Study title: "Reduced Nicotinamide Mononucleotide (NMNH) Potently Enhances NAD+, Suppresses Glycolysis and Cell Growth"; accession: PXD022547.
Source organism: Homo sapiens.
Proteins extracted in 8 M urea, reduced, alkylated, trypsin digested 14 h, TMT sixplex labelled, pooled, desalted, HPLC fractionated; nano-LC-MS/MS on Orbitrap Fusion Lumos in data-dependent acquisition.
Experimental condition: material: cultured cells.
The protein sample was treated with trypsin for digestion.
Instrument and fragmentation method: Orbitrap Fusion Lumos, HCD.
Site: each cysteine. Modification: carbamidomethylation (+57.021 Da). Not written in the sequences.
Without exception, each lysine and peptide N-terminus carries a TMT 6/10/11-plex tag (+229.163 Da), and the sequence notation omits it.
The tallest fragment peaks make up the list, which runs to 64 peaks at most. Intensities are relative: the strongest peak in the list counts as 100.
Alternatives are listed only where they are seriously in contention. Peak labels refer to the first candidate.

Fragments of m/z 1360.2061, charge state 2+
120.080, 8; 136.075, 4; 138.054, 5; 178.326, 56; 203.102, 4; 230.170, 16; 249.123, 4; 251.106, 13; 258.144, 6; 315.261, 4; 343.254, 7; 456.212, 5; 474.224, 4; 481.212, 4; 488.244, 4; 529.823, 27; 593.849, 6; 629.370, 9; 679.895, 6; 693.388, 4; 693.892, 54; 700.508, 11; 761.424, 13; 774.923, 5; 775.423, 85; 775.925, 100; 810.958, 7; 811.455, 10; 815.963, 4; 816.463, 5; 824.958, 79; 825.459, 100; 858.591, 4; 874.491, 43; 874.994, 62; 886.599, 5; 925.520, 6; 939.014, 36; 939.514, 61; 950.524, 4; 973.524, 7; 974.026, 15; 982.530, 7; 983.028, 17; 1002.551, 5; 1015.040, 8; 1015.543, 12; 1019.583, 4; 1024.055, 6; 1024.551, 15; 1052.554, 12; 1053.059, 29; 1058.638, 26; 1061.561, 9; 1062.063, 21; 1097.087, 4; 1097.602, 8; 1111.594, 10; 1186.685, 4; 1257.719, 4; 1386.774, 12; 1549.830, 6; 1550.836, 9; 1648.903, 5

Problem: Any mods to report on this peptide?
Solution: No, none.

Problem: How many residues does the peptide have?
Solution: It contains 21 residues.

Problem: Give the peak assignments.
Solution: 251.106: y2 | 343.254: b1 | 700.508: b2 | 886.599: b3 | 1058.638: b5 | 1186.685: b7 | 1386.774: b9 | 1549.830: b10 | 775.423: b10^2 | 1648.903: b11 | 824.958: b11^2 | 874.491: b12^2 | 939.014: b13^2 | 982.530: b14^2 | 1061.561: b16^2 | 481.212: y4-H2O | 973.524: b14-H2O^2 | 1024.055: b15-H2O^2 | 1052.554: b16-H2O^2 | 1053.059: b16-NH3^2 | 315.261: a1 | 858.591: a3 | 203.102: TT internal | 249.123: FT internal | 258.144: TGV internal | 120.080: F immonium | 136.075: Y immonium | 230.170: tag ion | 775.925: b10^2 M+1 | 825.459: b11^2 M+1 | 874.994: b12^2 M+1 | 939.514: b13^2 M+1 | 974.026: b14-H2O^2 M+1 | 1024.551: b15-H2O^2 M+1 | 1062.063: b16^2 M+1 | 1550.836: b10 M+1

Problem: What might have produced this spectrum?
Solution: IKWGDAGAEYVVESTGVFTTM
Posterior probability: 99%

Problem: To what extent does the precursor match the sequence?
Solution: theoretical_mz=1360.2063; error=-0.1 ppm.

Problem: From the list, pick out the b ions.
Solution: b1, b2, b3, b5, b7, b9, b10, b11, b12, b13, b14 and b16.